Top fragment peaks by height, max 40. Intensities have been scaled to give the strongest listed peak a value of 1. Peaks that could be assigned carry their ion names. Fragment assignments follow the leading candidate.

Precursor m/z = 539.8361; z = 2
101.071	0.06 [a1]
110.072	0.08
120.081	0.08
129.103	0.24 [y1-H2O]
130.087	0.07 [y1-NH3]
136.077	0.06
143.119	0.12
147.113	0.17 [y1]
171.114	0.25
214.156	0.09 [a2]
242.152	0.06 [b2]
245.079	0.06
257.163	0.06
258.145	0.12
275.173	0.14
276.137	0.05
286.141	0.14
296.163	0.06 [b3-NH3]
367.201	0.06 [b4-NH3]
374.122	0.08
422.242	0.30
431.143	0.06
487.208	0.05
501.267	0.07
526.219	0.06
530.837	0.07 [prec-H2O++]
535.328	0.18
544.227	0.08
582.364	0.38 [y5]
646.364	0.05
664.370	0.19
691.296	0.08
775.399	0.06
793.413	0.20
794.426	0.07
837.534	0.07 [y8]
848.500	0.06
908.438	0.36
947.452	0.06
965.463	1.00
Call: QLAAIPPQLK
Confidence in the match: 75%
Lower-ranked matches: QLAAIPPLQK, probability 15%
These differ by one swap of neighbours.
Precursor neutral mass: 1077.658 Da
Likely also present: LGDEELFQK, 2+, precursor 539.78. Ions: b2 171.114, y2 275.173, b3 286.141, y3 422.242, y4 535.328, b5 544.227, y5 664.370, y6 793.413, y7 908.438, y8 965.463

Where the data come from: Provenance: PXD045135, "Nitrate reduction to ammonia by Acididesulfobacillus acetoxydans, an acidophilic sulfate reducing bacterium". Material from Acididesulfobacillus acetoxydans was analysed. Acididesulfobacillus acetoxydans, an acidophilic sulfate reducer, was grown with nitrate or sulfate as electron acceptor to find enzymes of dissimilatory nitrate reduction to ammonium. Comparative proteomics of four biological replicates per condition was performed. The sample: strain: DSM 29876; material: cells; medium: anoxic basal medium with glycerol and yeast extract; time: mid-exponential phase; treatment: nitrate as electron acceptor (20 mM nitrate). The protease used was trypsin. Fragmentation by HCD; spectra measured on Orbitrap Exploris 480.